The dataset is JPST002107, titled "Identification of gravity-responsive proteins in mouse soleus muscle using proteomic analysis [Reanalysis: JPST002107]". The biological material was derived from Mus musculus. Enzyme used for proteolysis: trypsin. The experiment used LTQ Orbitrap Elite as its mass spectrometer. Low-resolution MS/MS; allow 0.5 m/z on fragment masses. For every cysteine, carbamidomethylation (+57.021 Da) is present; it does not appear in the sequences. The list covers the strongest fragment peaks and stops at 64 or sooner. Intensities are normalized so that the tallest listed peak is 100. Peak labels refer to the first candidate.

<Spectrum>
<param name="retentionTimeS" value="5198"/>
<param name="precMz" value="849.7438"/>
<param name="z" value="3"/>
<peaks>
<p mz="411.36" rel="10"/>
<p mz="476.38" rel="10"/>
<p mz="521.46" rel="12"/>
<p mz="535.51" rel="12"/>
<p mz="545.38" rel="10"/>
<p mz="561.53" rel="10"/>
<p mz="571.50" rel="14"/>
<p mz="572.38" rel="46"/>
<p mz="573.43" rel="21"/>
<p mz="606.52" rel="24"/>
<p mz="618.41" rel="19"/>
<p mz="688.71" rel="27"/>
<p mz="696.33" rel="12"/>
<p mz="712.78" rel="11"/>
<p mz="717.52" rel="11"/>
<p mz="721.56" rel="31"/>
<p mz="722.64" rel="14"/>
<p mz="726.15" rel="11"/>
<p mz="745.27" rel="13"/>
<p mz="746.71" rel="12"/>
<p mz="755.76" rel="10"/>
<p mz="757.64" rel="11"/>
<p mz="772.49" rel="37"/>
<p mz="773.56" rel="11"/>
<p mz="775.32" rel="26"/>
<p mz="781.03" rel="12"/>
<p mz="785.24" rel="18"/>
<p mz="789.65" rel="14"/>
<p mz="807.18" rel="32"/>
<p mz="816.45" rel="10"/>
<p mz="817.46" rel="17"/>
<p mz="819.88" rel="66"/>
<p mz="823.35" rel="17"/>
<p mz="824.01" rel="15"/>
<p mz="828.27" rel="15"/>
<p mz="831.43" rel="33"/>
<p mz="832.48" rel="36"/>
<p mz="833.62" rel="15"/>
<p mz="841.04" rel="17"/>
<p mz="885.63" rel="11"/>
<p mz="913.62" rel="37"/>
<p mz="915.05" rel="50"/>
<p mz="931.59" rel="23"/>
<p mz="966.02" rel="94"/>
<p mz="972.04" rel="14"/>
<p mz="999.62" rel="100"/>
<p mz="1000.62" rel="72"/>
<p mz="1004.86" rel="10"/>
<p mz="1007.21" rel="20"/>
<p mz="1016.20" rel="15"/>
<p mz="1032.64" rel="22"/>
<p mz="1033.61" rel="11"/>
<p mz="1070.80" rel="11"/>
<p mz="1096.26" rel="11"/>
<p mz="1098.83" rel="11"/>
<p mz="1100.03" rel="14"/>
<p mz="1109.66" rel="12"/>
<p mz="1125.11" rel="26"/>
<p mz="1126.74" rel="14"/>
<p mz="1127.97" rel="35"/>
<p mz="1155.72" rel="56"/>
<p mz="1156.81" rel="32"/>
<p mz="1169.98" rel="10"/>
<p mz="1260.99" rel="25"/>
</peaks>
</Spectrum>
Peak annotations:
535.51: y5
606.52: y6
618.41: b6
721.56: y7
722.64: y7 isotope
772.49: b8
773.56: b8 isotope
775.32: b16++
816.45: y15++
999.62: y9
1000.62: y9 isotope
1007.21: b20++ or y20-H2O++
1016.20: y20++
1096.26: y21++
1098.83: y10
1127.97: b23++
1155.72: y11
1156.81: y11 isotope
Candidates, best first:
  ADIGCTPGSGKNYAGVFMDAGLAFK (secure)
Mass error: +6.4 ppm | Bonds covered: 12 of 24 | From protein: Complement C3 (C3, P01027) | Position in protein: 622-646 | Species: Mus musculus | Measured neutral mass: 2546.210 Da